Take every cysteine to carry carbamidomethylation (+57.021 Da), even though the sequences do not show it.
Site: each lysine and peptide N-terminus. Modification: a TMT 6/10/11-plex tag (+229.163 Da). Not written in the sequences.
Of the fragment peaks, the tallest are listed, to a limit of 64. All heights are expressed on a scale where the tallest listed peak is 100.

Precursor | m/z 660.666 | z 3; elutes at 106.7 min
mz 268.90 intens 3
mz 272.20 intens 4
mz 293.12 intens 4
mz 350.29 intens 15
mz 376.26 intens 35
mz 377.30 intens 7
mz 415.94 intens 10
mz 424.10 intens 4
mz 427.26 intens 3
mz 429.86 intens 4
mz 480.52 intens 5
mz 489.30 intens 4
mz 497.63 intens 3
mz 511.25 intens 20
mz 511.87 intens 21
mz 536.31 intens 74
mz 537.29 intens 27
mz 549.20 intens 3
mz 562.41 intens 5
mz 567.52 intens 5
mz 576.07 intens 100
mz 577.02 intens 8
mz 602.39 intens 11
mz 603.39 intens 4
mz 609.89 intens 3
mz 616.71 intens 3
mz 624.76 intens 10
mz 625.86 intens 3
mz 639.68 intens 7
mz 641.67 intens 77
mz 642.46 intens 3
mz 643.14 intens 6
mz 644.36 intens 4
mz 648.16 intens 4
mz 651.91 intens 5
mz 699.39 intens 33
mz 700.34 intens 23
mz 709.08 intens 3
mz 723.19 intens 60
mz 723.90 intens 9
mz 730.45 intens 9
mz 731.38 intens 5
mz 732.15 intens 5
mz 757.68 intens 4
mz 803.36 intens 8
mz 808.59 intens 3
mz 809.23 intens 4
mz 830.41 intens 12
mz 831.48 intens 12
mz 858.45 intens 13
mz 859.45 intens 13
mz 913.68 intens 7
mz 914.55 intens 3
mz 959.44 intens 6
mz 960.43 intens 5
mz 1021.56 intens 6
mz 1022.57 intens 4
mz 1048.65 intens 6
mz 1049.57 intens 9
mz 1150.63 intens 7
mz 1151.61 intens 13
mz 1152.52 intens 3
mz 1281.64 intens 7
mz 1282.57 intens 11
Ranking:
* QMIQQYEMYCK [99%]
Modified residues: only the fixed ones
Molecular formula: C81[13C]8H140N18[15N]2O24S3
Bond coverage: 9 of 10
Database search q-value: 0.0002
Protein's organism: Homo sapiens
Measured neutral mass: 1978.976 Da
Order not shown by the fragments: Q1-M2
Peaks accounted for: 576.07 [b7++], 641.67 [b8++], 536.31 [y2], 723.19 [b9++], 376.26 [y1], 699.39 [y3], 537.29 [y2 M+1], 511.25 [b6++], 350.29 [y3++], 858.45 [b5], 830.41 [y4], 602.39 [b3], 415.94 [y4++], 730.45 [b4], 1281.64 [b8], 1150.63 [b7], 377.30 [y1 M+1], 959.44 [y5], 1021.56 [b6], 731.38 [b4 M+1], 1022.57 [b6 M+1], 429.86 [b5++], 603.39 [b3 M+1], 489.30 [b2]

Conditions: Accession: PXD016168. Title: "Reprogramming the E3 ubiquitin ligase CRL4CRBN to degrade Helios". Derived from Homo sapiens. Experimental condition: run type: fraction series; strain: Jurkat; material: cells; health: T-cell acute lymphoblastic leukemia cell line; time: 4 hours; tmt channels: vehicle (DMSO) x3, ALV1 1 µM, ALV2 1 µM; fraction: 7. Peptides were produced with trypsin as the protease. Which instrument and fragmentation? Orbitrap Fusion Lumos and CID. Fragment masses are of low resolution, good to about 0.5 m/z.